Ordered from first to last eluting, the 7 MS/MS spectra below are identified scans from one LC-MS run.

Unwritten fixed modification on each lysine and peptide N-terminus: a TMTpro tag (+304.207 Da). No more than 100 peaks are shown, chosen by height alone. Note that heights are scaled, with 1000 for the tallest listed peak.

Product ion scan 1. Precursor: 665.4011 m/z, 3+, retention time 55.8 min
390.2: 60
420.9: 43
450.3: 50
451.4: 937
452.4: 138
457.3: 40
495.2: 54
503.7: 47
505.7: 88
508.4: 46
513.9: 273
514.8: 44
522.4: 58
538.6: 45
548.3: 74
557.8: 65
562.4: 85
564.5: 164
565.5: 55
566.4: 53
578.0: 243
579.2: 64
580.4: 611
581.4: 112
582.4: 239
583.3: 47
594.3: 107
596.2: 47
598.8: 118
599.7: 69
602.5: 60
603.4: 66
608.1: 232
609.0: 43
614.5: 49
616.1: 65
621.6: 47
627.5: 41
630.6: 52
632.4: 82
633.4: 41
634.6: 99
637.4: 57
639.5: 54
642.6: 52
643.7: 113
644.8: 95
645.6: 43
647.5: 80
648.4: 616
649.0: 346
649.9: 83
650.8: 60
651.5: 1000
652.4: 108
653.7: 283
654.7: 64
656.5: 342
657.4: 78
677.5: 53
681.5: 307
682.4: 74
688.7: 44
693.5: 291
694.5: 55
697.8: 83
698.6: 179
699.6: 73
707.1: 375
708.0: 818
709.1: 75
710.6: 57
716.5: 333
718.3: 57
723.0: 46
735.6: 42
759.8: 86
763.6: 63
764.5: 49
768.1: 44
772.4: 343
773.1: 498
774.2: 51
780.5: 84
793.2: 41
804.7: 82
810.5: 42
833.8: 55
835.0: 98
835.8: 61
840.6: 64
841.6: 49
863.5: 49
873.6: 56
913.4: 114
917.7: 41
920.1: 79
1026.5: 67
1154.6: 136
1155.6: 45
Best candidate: YLFLAELFELK
Assignment confidence: probable
Also possible: LAPALATGNTVVMK [outside chance]
The evidence is split between these peptides.
Theoretical neutral mass: 1993.1785 Da; Precursor mass error: +1.5 ppm; Taxon: Homo sapiens; Precursor neutral mass: 1993.181 Da
Explained peaks (best match): b8++ = 651.5, y1 = 451.4, b9-H2O++ or y9++ = 707.1, b10++ = 772.4, y3 = 693.5, y9-H2O++ = 698.6, y2 = 564.5, y1 M+1 = 452.4, b7 = 1154.6, y4 = 840.6, y2 M+1 = 565.5, y3 M+1 = 694.5, b7 M+1 = 1155.6

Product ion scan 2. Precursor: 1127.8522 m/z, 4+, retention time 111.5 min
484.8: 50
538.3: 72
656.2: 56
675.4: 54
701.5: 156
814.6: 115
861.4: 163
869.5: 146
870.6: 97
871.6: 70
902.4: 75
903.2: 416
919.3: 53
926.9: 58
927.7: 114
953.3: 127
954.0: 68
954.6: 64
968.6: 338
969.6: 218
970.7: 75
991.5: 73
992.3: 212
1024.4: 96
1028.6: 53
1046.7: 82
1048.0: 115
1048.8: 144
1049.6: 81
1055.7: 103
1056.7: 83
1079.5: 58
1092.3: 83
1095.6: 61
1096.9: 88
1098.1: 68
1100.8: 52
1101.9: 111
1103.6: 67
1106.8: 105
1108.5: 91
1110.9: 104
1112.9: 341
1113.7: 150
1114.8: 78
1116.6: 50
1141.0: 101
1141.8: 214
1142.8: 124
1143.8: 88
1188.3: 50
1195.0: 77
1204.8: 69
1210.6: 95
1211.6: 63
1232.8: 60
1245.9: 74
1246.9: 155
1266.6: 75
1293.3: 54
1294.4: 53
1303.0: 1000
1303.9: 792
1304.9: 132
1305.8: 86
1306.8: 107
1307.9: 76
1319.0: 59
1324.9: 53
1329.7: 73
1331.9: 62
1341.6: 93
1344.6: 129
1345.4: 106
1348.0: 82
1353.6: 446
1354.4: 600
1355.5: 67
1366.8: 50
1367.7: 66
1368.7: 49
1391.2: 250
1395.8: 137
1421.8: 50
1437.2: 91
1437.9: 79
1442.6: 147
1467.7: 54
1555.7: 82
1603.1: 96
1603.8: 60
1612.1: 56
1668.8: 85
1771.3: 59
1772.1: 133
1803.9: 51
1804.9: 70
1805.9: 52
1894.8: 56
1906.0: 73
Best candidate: KLDDQSEDEALELEGPLITPGSGSIYSSPGLYSK
Assignment confidence: secure
Also possible: none
Theoretical neutral mass: 4507.3679 Da; Precursor mass error: +2.6 ppm; Taxon: Homo sapiens; Precursor neutral mass: 4507.380 Da
Explained peaks: b18++ = 1303.0, b19++ = 1353.6, b14++ = 1112.9, y6 = 968.6, y6 M+1 = 969.6, y3 = 701.5, y16++ = 953.3, y4 = 814.6, b13++ = 1048.0, y7 = 1055.7, b9 = 1668.8, y7 M+1 = 1056.7, y2 = 538.3, y15 M+1 = 1804.9, b28++ = 1771.3, y15 = 1803.9

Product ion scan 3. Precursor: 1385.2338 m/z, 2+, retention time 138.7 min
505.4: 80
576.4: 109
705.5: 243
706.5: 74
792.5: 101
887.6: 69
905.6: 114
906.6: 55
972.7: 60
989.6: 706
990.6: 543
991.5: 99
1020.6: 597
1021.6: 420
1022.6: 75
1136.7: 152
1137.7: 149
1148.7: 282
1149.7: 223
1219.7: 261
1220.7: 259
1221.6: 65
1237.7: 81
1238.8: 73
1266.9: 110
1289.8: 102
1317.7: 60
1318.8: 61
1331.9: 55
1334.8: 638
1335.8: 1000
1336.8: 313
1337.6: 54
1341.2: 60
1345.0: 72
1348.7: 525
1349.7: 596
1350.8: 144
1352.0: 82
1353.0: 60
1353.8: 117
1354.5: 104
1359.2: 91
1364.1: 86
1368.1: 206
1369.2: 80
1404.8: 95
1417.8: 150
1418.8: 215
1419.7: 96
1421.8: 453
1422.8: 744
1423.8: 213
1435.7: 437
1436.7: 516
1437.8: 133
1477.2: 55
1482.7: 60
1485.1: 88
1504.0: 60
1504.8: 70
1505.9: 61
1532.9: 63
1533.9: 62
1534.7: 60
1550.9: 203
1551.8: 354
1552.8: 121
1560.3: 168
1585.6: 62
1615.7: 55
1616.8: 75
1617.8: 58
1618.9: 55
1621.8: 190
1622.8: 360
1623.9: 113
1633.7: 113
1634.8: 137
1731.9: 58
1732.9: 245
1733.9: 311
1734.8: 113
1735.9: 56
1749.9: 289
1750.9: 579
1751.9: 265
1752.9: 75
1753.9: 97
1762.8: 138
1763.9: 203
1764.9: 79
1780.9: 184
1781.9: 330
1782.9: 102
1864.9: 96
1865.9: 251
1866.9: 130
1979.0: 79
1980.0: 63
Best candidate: SLAESLDQAESPTFPYLNTLLR
Assignment confidence: secure
Also possible: none
Theoretical neutral mass: 2768.4557 Da; Precursor mass error: -1.0 ppm; Taxon: Homo sapiens; Precursor neutral mass: 2768.453 Da
Explained peaks: y8 or y17++ = 989.6, y11 = 1334.8, b7 = 1020.6, b10 = 1348.7, y12 = 1421.8, b11 = 1435.7, b7 M+1 = 1021.6, y15-NH3 M+1 = 1733.9, y15 = 1749.9, b8 = 1148.7, b9 = 1219.7, y15-NH3 = 1732.9, b4 = 705.5, b8 M+1 = 1149.7, b11-NH3 = 1418.8, b14-NH3 = 1763.9, y13 = 1550.9, y14 = 1621.8, b14 = 1780.9, y9 = 1136.7, b11-H2O = 1417.8, b14-H2O = 1762.8, b13 M+1 = 1634.8, b6 = 905.6, b13 = 1633.7, b3 = 576.4, b5 = 792.5, y16 = 1864.9, b11-NH3 M+1 = 1419.7, y12-NH3 = 1404.8, y10 = 1237.7, b2 = 505.4, b14-NH3 M+1 = 1764.9, b13-NH3 = 1616.8, b4 M+1 = 706.5, y10 M+1 = 1238.8, a12 = 1504.8, b6-H2O = 887.6, y11-NH3 M+1 = 1318.8, y11-NH3 = 1317.7, y8-NH3 = 972.7, b13-NH3 M+1 = 1617.8, y15-H2O = 1731.9, b6 M+1 = 906.6

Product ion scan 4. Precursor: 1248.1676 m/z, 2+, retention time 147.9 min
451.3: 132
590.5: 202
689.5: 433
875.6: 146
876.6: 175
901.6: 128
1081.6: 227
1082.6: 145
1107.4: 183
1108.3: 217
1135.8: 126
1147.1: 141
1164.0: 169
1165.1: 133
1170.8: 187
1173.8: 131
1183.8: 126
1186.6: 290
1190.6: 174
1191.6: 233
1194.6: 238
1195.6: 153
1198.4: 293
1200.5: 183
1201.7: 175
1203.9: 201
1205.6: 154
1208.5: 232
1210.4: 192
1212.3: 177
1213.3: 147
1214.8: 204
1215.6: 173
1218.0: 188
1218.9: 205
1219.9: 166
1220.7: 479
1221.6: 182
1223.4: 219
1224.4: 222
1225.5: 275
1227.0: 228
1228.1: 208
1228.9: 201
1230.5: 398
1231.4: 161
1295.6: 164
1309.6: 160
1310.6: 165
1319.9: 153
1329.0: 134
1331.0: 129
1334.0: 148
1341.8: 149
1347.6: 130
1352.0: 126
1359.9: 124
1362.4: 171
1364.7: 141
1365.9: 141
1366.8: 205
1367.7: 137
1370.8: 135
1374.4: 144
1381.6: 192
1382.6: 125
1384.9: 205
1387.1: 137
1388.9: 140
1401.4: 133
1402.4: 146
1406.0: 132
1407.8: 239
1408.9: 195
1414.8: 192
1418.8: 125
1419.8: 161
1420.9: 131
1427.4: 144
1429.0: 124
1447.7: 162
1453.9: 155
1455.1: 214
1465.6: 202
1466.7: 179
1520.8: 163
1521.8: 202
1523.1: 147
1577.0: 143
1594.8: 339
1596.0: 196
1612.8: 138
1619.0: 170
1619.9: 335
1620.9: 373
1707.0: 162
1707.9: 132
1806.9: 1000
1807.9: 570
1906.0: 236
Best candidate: VSVVPDEVATIAAEVTSFSNR
Assignment confidence: probable
Also possible: none
Theoretical neutral mass: 2494.3240 Da; Precursor mass error: -1.3 ppm; Taxon: Homo sapiens; Precursor neutral mass: 2494.321 Da
Explained peaks: y17 = 1806.9, y17 M+1 = 1807.9, b4 = 689.5, y15 = 1594.8, y11 = 1194.6, y18 = 1906.0, y10 = 1081.6, y13 = 1366.8, b3 = 590.5, y14 = 1465.6, b11 = 1414.8, y14 M+1 = 1466.7, y12 = 1295.6, y11 M+1 = 1195.6, y10 M+1 = 1082.6, y13 M+1 = 1367.7, b6 = 901.6

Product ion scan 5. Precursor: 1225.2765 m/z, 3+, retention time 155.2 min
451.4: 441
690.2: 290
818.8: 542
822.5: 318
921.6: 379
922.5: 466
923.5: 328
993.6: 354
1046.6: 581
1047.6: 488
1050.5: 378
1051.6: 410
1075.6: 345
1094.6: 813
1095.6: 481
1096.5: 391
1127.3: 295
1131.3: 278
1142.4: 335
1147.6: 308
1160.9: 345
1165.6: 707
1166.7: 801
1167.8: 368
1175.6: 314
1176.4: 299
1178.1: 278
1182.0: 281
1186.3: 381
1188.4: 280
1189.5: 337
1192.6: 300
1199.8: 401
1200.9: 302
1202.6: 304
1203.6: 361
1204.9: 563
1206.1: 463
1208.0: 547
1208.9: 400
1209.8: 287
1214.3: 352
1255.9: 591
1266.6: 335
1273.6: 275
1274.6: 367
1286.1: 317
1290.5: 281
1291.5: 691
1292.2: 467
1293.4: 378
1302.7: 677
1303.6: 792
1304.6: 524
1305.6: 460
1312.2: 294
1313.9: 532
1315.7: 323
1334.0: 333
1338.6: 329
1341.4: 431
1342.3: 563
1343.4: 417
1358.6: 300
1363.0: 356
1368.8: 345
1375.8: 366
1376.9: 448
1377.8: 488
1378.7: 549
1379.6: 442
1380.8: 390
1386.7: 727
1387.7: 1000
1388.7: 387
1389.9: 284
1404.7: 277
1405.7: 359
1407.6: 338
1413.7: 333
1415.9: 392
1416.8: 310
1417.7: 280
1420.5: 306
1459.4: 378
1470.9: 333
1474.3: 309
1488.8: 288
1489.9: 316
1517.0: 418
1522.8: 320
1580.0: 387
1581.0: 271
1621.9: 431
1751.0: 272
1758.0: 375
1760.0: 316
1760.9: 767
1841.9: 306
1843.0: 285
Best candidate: EMQEVETNLQEVVFDYLHATAYQNTALGR
Assignment confidence: probable
Also possible: none
Theoretical neutral mass: 3672.8055 Da; Precursor mass error: +0.6 ppm; Taxon: Homo sapiens; Precursor neutral mass: 3672.808 Da
Explained peaks: y10 = 1094.6, y11 = 1165.6, y12 = 1302.7, b9 = 1378.7, y10 M+1 = 1095.6, y8 = 922.5, b21++ = 1376.9, b9 M+1 = 1379.6, b20++ = 1341.4, b6 = 1050.5, y9 = 993.6, y8 M+1 = 923.5, b4 = 822.5, b10-H2O M+1 = 1489.9, b10-H2O = 1488.8, b19++ = 1290.5

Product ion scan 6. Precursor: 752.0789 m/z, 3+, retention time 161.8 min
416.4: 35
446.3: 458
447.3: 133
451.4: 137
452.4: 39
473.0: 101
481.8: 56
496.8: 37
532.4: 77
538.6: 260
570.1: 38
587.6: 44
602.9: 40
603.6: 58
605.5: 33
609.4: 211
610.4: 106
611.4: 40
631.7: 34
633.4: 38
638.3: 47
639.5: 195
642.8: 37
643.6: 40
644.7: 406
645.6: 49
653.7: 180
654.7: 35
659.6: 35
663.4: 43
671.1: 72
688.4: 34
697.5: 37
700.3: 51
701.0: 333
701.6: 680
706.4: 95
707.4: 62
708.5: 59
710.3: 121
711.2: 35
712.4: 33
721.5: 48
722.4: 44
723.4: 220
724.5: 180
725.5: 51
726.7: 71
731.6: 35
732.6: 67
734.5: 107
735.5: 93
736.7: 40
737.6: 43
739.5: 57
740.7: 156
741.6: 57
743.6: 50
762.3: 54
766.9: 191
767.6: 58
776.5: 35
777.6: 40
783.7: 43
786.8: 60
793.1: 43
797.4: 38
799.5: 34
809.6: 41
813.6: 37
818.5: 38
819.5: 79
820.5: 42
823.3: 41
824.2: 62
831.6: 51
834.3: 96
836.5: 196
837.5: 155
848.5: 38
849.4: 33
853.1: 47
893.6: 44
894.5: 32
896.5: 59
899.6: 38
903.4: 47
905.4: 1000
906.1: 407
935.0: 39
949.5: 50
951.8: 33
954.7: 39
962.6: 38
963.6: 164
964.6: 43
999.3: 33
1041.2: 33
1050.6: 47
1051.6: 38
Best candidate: DSGVVSLIETLLNYPSSR
Assignment confidence: probable
Also possible: none
Theoretical neutral mass: 2253.2177 Da; Precursor mass error: -1.3 ppm; Precursor neutral mass: 2253.215 Da
Explained peaks: b14++ = 905.4, y4 = 446.3, b10-H2O++ = 644.7, b11-H2O++ = 701.0, b8++ = 538.6, y6 = 723.4, y5 = 609.4, y7 = 836.5, b12++ = 766.9, b10++ = 653.7, y4 M+1 = 447.3, b11++ = 710.3, a5 = 734.5, y5 M+1 = 610.4, y6-NH3 = 706.4, y9 = 1050.6, b4 = 663.4, y9 M+1 = 1051.6, b7 = 962.6

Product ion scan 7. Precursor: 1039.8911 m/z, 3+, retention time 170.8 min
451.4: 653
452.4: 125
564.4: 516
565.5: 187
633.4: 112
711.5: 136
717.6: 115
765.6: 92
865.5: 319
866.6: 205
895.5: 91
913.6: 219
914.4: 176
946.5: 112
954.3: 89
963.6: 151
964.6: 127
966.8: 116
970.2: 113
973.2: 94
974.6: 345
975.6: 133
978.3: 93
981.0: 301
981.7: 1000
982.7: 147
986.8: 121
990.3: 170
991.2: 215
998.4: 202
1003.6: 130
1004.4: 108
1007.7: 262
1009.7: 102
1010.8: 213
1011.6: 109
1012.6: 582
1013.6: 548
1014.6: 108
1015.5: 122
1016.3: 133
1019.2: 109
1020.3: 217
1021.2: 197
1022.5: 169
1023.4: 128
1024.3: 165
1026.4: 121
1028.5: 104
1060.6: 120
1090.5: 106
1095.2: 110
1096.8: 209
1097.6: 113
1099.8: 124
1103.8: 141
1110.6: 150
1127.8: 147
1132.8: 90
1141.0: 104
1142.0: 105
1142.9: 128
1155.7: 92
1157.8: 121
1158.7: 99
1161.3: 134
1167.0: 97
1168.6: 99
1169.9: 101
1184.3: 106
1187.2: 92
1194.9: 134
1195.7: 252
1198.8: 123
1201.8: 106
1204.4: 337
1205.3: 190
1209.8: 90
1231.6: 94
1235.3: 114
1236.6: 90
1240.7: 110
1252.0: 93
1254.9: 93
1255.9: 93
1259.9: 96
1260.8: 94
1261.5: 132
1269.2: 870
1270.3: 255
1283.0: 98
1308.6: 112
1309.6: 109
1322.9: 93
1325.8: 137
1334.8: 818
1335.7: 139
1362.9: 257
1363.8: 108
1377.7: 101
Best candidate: VQYGIFPDNFTFNLLMDSFIK
Assignment confidence: probable
Also possible: none
Theoretical neutral mass: 3116.6542 Da; Precursor mass error: -0.9 ppm; Taxon: Homo sapiens; Precursor neutral mass: 3116.651 Da
Explained peaks: y1 = 451.4, b6 = 1012.6, y2 = 564.4, b18++ = 1204.4, b5 = 865.5, b14++ = 981.0, y5 = 913.6, b5 M+1 = 866.6, y2 M+1 = 565.5, y3 = 711.5, y1 M+1 = 452.4, y7 = 1157.8, y7 M+1 = 1158.7, y5-H2O = 895.5

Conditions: In terms of species, the sample is from Homo sapiens. Recorded for this sample: strain: HEK293T; material: cultured cells; extract: AHA-labelled newly synthesized proteins, streptavidin enrichment. The enzyme used for digestion was trypsin. The peptide ions were fragmented by CID; the mass spectrometer was Orbitrap Fusion Lumos. Fragment m/z values are accurate only to about 0.5.